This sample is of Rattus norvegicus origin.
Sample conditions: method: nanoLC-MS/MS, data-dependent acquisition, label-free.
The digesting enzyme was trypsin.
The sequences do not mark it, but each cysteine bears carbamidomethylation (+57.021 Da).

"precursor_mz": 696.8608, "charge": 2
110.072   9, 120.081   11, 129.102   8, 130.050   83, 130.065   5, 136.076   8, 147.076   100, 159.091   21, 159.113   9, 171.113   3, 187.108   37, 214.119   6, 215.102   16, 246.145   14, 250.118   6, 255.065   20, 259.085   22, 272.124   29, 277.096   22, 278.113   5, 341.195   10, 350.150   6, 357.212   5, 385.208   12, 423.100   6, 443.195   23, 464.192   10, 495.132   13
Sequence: DVGLVNYWISVQ - 0.75; none of these - 0.25
Measured neutral mass: 1391.707 Da
Peaks accounted for:
110.072   9 ?, 120.081   11 ?, 129.102   8 ?, 130.050   83 y1-NH3, 130.065   5 ?, 136.076   8 imm. Y, 147.076   100 y1, 159.091   21 imm. W, 159.113   9 ?, 171.113   3 GL internal, 187.108   37 a2, 214.119   6 VN internal, 215.102   16 b2, 246.145   14 y2, 250.118   6 NY-CO internal, 255.065   20 ?, 259.085   22 ?, 272.124   29 b3, 277.096   22 ?, 278.113   5 NY internal, 341.195   10 ?, 350.150   6 YW internal, 357.212   5 a4, 385.208   12 b4, 423.100   6 ?, 443.195   23 ?, 464.192   10 NYW internal, 495.132   13 ?